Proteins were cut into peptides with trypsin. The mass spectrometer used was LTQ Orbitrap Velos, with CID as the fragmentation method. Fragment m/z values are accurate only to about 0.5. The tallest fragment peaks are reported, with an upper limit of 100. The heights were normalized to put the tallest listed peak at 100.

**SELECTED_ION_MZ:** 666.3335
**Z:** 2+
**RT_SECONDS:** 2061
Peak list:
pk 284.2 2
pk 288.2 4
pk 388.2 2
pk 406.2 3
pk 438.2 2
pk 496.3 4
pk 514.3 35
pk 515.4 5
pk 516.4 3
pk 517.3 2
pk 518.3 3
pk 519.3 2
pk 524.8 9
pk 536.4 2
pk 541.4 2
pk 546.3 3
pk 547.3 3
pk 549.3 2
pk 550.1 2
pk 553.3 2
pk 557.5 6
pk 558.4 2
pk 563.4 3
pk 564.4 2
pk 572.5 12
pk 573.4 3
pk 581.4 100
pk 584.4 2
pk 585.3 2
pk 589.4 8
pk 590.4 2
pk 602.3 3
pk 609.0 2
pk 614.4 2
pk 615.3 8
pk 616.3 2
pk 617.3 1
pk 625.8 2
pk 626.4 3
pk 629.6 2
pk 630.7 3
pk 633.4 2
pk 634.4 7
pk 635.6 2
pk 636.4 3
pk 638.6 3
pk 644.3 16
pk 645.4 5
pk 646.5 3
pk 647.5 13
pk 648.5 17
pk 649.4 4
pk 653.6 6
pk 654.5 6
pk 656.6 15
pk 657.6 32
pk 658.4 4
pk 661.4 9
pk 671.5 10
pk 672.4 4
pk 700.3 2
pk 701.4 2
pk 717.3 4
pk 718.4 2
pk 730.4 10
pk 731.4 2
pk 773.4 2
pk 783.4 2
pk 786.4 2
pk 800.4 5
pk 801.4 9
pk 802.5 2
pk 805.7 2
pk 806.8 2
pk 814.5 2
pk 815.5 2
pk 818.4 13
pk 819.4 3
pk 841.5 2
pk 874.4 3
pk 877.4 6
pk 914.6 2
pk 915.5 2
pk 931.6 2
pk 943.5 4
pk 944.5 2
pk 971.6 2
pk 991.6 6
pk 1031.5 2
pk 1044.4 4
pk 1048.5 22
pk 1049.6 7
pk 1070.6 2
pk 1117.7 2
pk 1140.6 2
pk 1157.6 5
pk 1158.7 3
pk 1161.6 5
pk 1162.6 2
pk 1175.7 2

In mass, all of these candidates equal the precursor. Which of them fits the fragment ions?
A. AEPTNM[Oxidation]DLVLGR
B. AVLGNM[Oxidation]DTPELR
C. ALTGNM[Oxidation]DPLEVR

Candidate B.

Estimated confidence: confident, 99%
What each peak is: y10^2 at 581.4 | y4 at 514.3 | p-H2O^2 at 657.6 | y9 at 1048.5 | b8 at 818.4 | y10-H2O^2 at 572.5 | y6 at 730.4 | y9^2 at 524.8 | b8-NH3 at 801.4 | y5 at 615.3 | y9 M+1 at 1049.6 | y7 at 877.4 | b8-H2O at 800.4 | y10 at 1161.6 | y4 M+1 at 515.4 | b11 at 1157.6 | y2 at 288.2 | b7 at 717.3 | b10 at 1044.4 | b6 at 602.3 | b8 M+1 at 819.4 | b11 M+1 at 1158.7 | y10 M+1 at 1162.6 | b6-NH3 at 585.3 | b7 M+1 at 718.4 | b3 at 284.2 | y5 M+1 at 616.3 | y6 M+1 at 731.4 | b8-NH3 M+1 at 802.5